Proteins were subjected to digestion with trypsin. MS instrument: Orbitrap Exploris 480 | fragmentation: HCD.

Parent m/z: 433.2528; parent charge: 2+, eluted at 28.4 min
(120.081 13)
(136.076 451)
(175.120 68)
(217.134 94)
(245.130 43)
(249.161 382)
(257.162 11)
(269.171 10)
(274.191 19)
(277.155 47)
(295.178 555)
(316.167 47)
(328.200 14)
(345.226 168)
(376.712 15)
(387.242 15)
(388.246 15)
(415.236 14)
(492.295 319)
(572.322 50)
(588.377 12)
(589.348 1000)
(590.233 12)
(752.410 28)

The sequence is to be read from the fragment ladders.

A neutral mass of 864.491 Da follows from the precursor at m/z 433.2528 with charge 2+.

The y series goes from the C-terminus, and its starting value is water plus a proton (19.018):
y1 175.120: +156.102 = R
y2 274.191: +99.071 = V
y3 345.226: +71.035 = A
y4 492.295: +147.069 = F
y5 589.348: +97.053 = P
y6 752.410: +163.062 = Y
Subtracting the last y ion from MH+: 113.09 = L/I

Sequence matched: LYPFAVR (theoretical mass 864.486 Da). The ladders do not distinguish L from I.

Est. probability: 99%
Annotated peaks:
- immonium F, 120.08
- immonium Y, 136.08
- y1, 175.12
- int PF-CO, 217.13
- int PF, 245.13
- a2, 249.16
- y2-NH3, 257.16
- y2, 274.19
- b2, 277.16
- y5²⁺, 295.18
- int PFA, 316.17
- y3-NH3, 328.20
- y3, 345.23
- y6²⁺, 376.71
- int PFAV, 415.24
- y4, 492.30
- y5-NH3, 572.32
- y5, 589.35
- y6, 752.41